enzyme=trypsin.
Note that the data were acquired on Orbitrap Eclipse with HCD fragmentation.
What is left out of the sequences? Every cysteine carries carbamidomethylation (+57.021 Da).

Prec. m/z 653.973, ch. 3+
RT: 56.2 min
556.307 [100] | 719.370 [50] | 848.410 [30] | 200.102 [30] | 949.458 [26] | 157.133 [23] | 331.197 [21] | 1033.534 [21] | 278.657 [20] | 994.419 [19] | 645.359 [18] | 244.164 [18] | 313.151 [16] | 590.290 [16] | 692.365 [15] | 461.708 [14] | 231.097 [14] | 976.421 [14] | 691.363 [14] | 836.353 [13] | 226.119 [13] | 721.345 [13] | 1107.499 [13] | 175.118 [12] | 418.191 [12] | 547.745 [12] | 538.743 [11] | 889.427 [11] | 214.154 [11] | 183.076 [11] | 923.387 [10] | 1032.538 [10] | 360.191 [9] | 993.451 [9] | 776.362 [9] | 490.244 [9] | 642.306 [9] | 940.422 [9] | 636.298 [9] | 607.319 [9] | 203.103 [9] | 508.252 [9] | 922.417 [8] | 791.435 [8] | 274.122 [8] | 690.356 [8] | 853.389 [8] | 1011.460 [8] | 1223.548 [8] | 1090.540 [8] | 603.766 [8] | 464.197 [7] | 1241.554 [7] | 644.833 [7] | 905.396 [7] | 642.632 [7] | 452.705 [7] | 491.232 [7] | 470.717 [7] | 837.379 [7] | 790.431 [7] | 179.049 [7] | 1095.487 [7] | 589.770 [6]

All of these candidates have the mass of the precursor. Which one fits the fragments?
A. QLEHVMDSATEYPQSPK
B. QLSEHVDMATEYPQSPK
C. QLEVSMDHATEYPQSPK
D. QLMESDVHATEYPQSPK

Candidate A: QLEHVMDSATEYPQSPK. b and y ions matched: 15 for A, 12 for B, 12 for C and 12 for D.

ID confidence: 99%
Explained peaks:
- internal-TE-28, 203.103
- a_2, 214.154
- internal-PQ, 226.119
- internal-TE, 231.097
- y_2, 244.164
- y_5^2+, 278.657
- internal-PQS, 313.151
- y_3, 331.197
- y_6^2+, 360.191
- b_7-18^2+, 418.191
- b_8-18^2+, 461.708
- b_8^2+, 470.717
- b_4-18, 490.244
- b_4-17, 491.232
- b_4, 508.252
- b_10-18^2+, 547.745
- y_5, 556.307
- b_5-17, 590.290
- b_5, 607.319
- y_6, 719.370
- b_6-17, 721.345
- b_7-17, 836.353
- y_7, 848.410
- b_7, 853.389
- b_8-18, 922.417
- b_8-17, 923.387
- b_8, 940.422
- y_8, 949.458
- b_9-18, 993.451
- b_9-17, 994.419
- b_9, 1011.460
- b_10-17, 1095.487
- b_11-18, 1223.548
- b_11, 1241.554